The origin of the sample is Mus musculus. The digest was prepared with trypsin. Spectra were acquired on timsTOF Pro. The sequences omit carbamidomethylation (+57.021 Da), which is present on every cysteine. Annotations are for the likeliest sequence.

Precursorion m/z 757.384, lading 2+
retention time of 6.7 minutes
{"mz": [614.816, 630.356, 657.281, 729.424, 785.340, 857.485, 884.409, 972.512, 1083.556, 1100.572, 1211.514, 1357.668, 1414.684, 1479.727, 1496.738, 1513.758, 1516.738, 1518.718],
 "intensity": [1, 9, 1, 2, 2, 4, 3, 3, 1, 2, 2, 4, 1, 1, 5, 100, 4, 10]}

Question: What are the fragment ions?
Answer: 614.816 (y11++) | 630.356 (y5) | 657.281 (b6) | 729.424 (y6) | 785.340 (b8) | 857.485 (y8) | 884.409 (b9) | 972.512 (y9) | 1100.572 (y10) | 1357.668 (y12) | 1513.758 (prec)

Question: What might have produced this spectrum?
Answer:
  GVEQQDGAVPEKTR (firm)